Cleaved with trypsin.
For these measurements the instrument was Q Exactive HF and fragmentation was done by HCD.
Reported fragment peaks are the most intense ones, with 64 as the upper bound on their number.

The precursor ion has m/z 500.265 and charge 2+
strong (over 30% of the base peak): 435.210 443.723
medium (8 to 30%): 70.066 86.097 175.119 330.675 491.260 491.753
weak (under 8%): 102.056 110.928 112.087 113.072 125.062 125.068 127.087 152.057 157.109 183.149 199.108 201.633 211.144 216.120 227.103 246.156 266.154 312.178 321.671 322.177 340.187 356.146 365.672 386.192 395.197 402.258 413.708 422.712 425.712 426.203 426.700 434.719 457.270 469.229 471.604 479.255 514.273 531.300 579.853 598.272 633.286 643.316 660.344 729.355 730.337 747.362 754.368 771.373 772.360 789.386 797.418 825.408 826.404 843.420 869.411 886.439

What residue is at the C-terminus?
Arginine (R).

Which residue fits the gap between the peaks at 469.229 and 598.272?
That is a gap of 129.043, so it matches glutamate (E) (residue mass 129.043).

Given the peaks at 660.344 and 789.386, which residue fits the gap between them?
gap=129.042; residue=glutamate (E); residue mass=129.043

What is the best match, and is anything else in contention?
LPEEERAR, 0.99

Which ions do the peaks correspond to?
{"70.07": "imm. P", "86.10": "imm. L/I", "102.06": "imm. E", "112.09": "imm. R-NH3", "157.11": "y1-H2O", "175.12": "y1", "183.15": "a2", "199.11": "internal-PE-CO", "211.14": "b2", "227.10": "internal-PE", "246.16": "y2", "266.15": "y4^2+", "321.67": "y5-H2O^2+", "322.18": "b3-H2O", "330.68": "y5^2+", "340.19": "b3", "356.15": "internal-PEE", "386.19": "y6-H2O^2+", "395.20": "y6^2+", "402.26": "y3", "434.72": "y7-H2O^2+", "435.21": "y7-NH3^2+", "443.72": "y7^2+", "469.23": "b4", "491.26": "precursor-H2O^2+", "491.75": "precursor-NH3^2+", "514.27": "y4-NH3", "531.30": "y4", "598.27": "b5", "643.32": "y5-NH3", "660.34": "y5", "754.37": "b6", "771.37": "y6-H2O", "772.36": "y6-NH3", "789.39": "y6", "797.42": "a7", "825.41": "b7", "869.41": "y7-NH3", "886.44": "y7"}

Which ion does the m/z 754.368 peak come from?
m/z 754.368 = b6; the first 6 residues (LPEEER), charge 1+.

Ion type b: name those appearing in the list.
b2, b3, b4, b5, b6 and b7.

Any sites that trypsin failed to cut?
Yes, 1: after R6.

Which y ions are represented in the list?
y1, y2, y3, y4, y5, y6 and y7.